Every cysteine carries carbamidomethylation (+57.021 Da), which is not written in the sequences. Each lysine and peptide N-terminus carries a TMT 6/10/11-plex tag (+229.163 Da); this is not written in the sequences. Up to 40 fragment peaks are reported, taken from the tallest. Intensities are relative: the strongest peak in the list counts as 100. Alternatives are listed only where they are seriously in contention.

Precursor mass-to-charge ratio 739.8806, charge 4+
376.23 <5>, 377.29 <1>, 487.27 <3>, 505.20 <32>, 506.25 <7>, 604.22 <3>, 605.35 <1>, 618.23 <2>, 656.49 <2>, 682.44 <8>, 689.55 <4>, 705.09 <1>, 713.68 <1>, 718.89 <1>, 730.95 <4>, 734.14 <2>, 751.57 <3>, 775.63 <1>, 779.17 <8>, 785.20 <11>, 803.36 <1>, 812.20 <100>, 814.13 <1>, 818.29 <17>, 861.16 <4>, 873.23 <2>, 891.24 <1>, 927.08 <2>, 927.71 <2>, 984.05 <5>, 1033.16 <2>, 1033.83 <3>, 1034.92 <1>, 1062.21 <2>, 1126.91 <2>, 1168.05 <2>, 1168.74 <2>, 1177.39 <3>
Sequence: RDFMAALEAEPYDDIVGETVEK
Reliability: firm, 99%
Modified residues: only the fixed ones; Elemental formula: C125[13C]8H208N28[15N]2O43S; Theoretical neutral mass: 2955.4941 Da; Mass error: -0.3 ppm; Backbone bonds with an ion: 9 of 21; Source protein: Microtubule-associated protein 4 (Map4, P27546); Location: 23-44; Organism: Mus musculus; Neutral mass: 2955.493 Da; Residues whose order the peaks leave open: R1-M4, A5-E10, D13-I15, V16-G17, E18-T19
Peak annotations:
376.23: y1
377.29: y1 isotope
487.27: y2-H2O
505.20: y2
506.25: y2 isotope
604.22: y3
605.35: y3 isotope
682.44: b10++
730.95: b11++
779.17: b4
812.20: b12++
984.05: b15++
1062.21: b17++
1168.05: b19-H2O++

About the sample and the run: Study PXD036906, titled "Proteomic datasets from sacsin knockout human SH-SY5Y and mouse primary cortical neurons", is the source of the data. organism=Mus musculus. Enzymatic digestion was performed using trypsin. Fragmentation used: CID. Fragment m/z values are accurate only to about 0.5.